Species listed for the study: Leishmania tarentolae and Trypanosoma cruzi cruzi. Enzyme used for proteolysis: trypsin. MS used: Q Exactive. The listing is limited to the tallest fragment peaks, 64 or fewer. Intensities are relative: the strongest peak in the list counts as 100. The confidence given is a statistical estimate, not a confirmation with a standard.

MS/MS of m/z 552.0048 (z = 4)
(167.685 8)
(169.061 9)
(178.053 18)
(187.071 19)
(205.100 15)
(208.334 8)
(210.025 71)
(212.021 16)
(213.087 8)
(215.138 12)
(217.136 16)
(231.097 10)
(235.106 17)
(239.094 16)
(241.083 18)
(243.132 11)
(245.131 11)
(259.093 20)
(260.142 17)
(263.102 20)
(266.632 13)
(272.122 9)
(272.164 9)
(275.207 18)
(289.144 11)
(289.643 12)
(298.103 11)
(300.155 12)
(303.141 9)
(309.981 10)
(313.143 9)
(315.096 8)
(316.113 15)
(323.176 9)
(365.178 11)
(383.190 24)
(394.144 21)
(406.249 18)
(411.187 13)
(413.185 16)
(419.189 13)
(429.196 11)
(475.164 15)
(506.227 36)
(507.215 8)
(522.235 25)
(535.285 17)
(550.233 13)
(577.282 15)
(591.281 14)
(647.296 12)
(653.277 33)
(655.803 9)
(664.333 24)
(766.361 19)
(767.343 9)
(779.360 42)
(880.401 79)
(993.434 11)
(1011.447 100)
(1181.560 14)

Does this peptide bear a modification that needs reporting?
Negative.

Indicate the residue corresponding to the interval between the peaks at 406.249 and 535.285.
The residue mass of glutamate (E) is 129.043, which matches the gap of 129.036.

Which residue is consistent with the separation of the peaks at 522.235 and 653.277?
The two peaks differ by 131.042; this matches methionine (M), residue mass 131.040.

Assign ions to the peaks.
int. EG-H2O	169.061
int. EG	187.071
int. LE-CO	215.138
int. ML-CO	217.136
int. EE-CO	231.097
int. DF-CO	235.106
int. EE-H2O	241.083
int. LE	243.132
int. ML	245.131
int. EE	259.093
b2	260.142
int. DF	263.102
y2	275.207
int. EEG-H2O	298.103
int. EGI	300.155
int. EEG	316.113
int. DFM	394.144
y3	406.249
int. LEEG	429.196
int. TDEE	475.164
y8²⁺	506.227
b4	522.235
y4	535.285
y10²⁺	591.281
b5	653.277
y11²⁺	655.803
y5	664.333
b6	766.361
y6	779.360
y7	880.401
y8-H2O	993.434
y8	1011.447
y10	1181.560

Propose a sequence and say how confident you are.
MKDFMLEEGIMTDEEMKK, 99%

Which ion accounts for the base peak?
Identity of m/z 1011.447: y8 - the last 8 residues (MTDEEMKK), charge 1+.

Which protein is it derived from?
Pyruvate dehydrogenase E1 component subunit alpha (C3747_2g671, O96865, Trypanosoma cruzi), residues 311 to 328 (other genes whose proteins hold it: 1).

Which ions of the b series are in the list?
b2, b4, b5 and b6.